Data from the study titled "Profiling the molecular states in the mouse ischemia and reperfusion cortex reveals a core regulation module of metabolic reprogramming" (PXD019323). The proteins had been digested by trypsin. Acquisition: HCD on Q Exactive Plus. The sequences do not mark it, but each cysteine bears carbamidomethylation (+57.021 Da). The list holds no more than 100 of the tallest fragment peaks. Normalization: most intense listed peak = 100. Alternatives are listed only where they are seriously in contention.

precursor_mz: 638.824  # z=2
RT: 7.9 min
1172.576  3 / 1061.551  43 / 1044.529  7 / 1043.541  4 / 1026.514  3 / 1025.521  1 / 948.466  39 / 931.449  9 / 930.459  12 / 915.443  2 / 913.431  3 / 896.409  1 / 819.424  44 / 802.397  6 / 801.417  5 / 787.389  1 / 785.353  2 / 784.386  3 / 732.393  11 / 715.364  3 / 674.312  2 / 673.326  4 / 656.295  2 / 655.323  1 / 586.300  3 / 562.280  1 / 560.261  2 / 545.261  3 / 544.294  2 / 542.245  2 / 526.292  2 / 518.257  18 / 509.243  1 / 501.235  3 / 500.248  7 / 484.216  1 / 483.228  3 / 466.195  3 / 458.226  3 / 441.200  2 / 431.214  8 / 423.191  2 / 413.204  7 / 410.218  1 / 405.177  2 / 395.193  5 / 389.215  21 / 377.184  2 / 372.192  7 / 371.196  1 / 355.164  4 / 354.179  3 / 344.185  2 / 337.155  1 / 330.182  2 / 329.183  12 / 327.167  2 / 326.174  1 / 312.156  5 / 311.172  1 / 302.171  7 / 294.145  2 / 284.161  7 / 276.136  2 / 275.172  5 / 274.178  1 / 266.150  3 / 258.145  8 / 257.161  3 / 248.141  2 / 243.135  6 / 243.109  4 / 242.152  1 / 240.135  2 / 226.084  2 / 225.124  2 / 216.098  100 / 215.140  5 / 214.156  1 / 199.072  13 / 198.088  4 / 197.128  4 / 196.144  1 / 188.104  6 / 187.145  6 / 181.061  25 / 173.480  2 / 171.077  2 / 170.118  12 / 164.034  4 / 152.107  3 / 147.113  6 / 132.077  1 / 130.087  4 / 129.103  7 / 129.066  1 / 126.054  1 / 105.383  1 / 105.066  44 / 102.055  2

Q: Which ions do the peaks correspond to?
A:
m/z 102.055: Imm-E
m/z 129.103: y1-H2O
m/z 130.087: y1-NH3
m/z 147.113: y1
m/z 188.104: a2
m/z 198.088: b2-H2O
m/z 199.072: b2-NH3
m/z 214.156: internal-QL-CO
m/z 215.140: internal-LE-CO
m/z 216.098: b2
m/z 225.124: internal-LE-H2O
m/z 242.152: internal-QL
m/z 243.109: internal-NQ
m/z 243.135: internal-LE
m/z 257.161: y2-H2O
m/z 258.145: y2-NH3
m/z 274.178: internal-SK(+86.04)-CO
m/z 275.172: y2
m/z 284.161: internal-SK(+86.04)-H2O
m/z 302.171: internal-SK(+86.04)
m/z 311.172: b3-H2O
m/z 312.156: b3-NH3
m/z 326.174: internal-K(+86.04)E-H2O
m/z 329.183: b3
m/z 344.185: internal-K(+86.04)E
m/z 371.196: b6-H2O^2
m/z 372.192: y3-NH3
m/z 389.215: y3
m/z 410.218: y6^2
m/z 413.204: internal-ESK(+86.04)-H2O
m/z 431.214: internal-ESK(+86.04)
m/z 441.200: b4-NH3
m/z 458.226: b4
m/z 500.248: y4-H2O
m/z 501.235: y4-NH3
m/z 518.257: y4
m/z 545.261: b5
m/z 560.261: internal-ESK(+86.04)E
m/z 586.300: y9-H2O^2
m/z 715.364: y5-NH3
m/z 732.393: y5
m/z 801.417: y6-H2O
m/z 802.397: y6-NH3
m/z 819.424: y6
m/z 930.459: y7-H2O
m/z 948.466: y7
m/z 1043.541: y8-H2O
m/z 1044.529: y8-NH3
m/z 1061.551: y8
m/z 1172.576: y9-NH3

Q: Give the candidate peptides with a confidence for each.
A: SQLESK(+86.04)ENQK
Assignment confidence: 0.90